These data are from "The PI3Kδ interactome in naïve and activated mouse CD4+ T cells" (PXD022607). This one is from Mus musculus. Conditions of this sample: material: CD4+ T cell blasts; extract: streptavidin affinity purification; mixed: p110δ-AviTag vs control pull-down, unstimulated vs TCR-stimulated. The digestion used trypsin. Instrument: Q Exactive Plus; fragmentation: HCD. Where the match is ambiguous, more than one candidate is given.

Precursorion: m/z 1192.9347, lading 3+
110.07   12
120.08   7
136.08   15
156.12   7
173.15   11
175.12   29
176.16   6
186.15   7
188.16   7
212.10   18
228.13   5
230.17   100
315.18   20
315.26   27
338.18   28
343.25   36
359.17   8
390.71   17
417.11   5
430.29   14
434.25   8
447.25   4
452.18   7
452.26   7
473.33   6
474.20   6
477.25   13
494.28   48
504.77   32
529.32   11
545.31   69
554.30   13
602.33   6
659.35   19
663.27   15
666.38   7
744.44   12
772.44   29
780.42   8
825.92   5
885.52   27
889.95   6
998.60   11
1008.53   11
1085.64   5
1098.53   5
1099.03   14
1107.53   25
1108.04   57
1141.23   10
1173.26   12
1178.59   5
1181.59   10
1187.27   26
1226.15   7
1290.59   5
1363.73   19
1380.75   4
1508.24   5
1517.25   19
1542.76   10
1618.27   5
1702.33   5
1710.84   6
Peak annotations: 136.08 imm(Y), 175.12 y1, 228.13 GGL internal, 230.17 tag ion, 315.26 a1, 338.18 y2, 343.25 b1, 430.29 b2, 477.25 y3-NH3, 494.28 y3, 545.31 b3, 602.33 b4, 659.35 b5, 744.44 a6, 772.44 b6, 885.52 b7, 998.60 b8, 1085.64 b9, 1098.53 y16-H2O²⁺, 1099.03 y16-NH3²⁺, 1107.53 y16²⁺, 1108.04 y16²⁺ 13C, 1187.27 prec-NH3³⁺, 1363.73 b11, 1508.24 y24-NH3²⁺
Top candidate: (tmt)-LSDGGLLLSYDGSSYTTYMK(tmt)EEVDRYR
Certainty: 99%
Chemical formula: C152[13C]8H248N36[15N]2O52S; Precursor mass error: -1.0 ppm; Taxon: Mus musculus; Order taken from the database: Y10-D11, G12-D24